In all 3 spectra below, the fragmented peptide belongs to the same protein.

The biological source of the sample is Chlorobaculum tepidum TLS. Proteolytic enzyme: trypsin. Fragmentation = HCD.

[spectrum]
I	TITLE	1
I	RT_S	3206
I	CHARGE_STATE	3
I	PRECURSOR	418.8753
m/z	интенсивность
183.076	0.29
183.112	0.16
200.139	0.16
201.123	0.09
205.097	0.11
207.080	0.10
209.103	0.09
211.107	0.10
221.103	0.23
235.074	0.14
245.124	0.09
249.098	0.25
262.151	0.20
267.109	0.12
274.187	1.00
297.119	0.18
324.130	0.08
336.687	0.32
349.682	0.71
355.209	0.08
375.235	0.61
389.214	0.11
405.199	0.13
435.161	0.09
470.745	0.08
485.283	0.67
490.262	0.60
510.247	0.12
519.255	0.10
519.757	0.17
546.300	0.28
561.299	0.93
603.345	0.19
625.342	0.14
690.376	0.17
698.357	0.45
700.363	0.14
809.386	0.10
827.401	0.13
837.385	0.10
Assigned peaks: {"b2-H2O": 183.08, "int LS-H2O": 183.11, "int LS": 201.12, "int HA": 209.10, "y2-NH3": 245.12, "int EH-H2O": 249.10, "y2": 262.15, "int EH": 267.11, "b3-H2O": 297.12, "int HAD": 324.13, "y6²⁺": 349.68, "y3": 375.24, "y7-H2O²⁺": 405.20, "y8²⁺": 470.75, "y4": 490.26, "y9-NH3²⁺": 519.26, "y5": 561.30, "y6": 698.36, "y7-H2O": 809.39, "y7": 827.40}
ID: EANLEHADLSR, 99%

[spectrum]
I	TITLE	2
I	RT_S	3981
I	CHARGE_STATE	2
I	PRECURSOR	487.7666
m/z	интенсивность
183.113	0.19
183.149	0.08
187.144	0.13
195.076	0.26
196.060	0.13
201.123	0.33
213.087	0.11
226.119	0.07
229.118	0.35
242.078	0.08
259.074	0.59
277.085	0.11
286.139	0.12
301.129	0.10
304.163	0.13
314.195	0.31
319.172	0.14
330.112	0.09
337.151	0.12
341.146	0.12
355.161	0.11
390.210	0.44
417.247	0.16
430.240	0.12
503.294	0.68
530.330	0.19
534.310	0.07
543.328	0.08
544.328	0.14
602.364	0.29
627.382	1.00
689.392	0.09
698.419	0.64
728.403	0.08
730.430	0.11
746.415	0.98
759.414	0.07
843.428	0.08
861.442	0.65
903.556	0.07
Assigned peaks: {"a2": 201.12, "b2": 229.12, "b3": 286.14, "y3": 319.17, "b4-H2O": 355.16, "y4": 390.21, "y5": 503.29, "y6": 602.36, "y7": 689.39, "y8-H2O": 728.40, "y8": 746.42, "y9-H2O": 843.43, "y9": 861.44}
ID: LDGSVLAGSR, 99%

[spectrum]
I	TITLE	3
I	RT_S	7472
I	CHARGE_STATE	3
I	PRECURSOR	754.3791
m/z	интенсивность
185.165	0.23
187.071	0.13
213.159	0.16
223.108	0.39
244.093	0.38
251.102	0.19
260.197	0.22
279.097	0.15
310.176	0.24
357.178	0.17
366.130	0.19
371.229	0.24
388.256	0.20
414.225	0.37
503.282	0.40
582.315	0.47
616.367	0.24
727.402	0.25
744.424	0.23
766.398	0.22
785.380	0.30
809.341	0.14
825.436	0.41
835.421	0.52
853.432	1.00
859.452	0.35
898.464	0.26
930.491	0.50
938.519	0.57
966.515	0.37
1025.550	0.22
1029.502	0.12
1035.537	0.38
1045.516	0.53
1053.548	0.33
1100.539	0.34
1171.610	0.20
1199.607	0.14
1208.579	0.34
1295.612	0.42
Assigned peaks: {"int DA": 187.07, "int SY-CO": 223.11, "int DQ": 244.09, "int SY": 251.10, "y2": 260.20, "int YD": 279.10, "int DQL": 357.18, "int SYD": 366.13, "y3-NH3": 371.23, "y3": 388.26, "b3": 414.23, "y4": 503.28, "b5": 582.32, "y5": 616.37, "y6-NH3": 727.40, "y6": 744.42, "b7": 766.40, "a8": 825.44, "b8-H2O": 835.42, "b8": 853.43, "y7": 859.45, "y8": 930.49, "a9": 938.52, "b9": 966.52, "a10": 1025.55, "b10-H2O": 1035.54, "y9": 1045.52, "b10": 1053.55, "y10": 1208.58, "y11": 1295.61}
ID: AWRPAPSSISYDADQLDQLK, 99%

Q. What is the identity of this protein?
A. Pentapeptide repeat family protein (CT0918, Q8KDX6).

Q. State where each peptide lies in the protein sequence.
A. LDGSVLAGSR (57-66), EANLEHADLSR (119-129), AWRPAPSSISYDADQLDQLK (231-250).

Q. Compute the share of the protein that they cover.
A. 11% (41 of 382 residues).